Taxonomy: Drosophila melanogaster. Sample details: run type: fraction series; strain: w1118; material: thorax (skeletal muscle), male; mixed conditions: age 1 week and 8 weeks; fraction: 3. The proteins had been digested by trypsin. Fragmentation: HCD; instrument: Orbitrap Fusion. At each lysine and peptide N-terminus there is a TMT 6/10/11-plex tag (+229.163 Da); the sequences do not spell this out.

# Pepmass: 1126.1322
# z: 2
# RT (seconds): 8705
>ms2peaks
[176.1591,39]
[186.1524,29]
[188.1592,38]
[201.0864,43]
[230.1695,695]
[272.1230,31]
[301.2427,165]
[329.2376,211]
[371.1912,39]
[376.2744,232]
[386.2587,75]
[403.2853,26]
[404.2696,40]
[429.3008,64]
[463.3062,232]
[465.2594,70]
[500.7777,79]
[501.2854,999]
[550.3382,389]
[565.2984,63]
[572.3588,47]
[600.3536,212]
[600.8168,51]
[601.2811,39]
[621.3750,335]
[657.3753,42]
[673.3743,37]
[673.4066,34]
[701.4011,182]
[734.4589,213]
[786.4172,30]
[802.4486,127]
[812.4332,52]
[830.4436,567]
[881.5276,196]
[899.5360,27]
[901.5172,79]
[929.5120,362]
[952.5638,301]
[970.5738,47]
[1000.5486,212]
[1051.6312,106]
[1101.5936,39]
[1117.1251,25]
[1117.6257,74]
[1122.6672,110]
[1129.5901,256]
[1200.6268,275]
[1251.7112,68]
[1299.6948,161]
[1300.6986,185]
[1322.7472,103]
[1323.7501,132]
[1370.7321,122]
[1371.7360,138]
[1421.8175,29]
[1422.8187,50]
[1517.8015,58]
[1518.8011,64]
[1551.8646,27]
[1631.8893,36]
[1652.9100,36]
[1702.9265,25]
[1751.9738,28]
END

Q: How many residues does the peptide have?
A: Number of residues: 18.

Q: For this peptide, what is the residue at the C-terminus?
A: K = lysine.

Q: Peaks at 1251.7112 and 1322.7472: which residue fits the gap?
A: That is a gap of 71.0360, so it matches alanine (A) (residue mass 71.0371).

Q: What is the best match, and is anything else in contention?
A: VGDVTEVAEAVAFLASSK, 99%

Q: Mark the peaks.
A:
int(AE) 201.09
whole tag 230.17
int(GDV) 272.12
a1+ 301.24
b1+ 329.24
int(VAEA) 371.19
y1+ 376.27
b2+ 386.26
y2+ 463.31
b3+ 501.29
y3+ 550.34
a4+ 572.36
b4+ 600.35
y4+ 621.38
a5+ 673.41
b5+ 701.40
y5+ 734.46
a6+ 802.45
b6-H2O+ 812.43
b6+ 830.44
y6+ 881.53
a7+ 901.52
b7+ 929.51
y7+ 952.56
b8+ 1000.55
y8+ 1051.63
a9+ 1101.59
parent-H2O++ 1117.13
parent-NH3++ 1117.63
y9+ 1122.67
b9+ 1129.59
b10+ 1200.63
y10+ 1251.71
b11+ 1299.69
b11+ isotope 1300.70
y11+ 1322.75
y11+ isotope 1323.75
b12+ 1370.73
b12+ isotope 1371.74
y12+ 1421.82
b13+ 1517.80
b13+ isotope 1518.80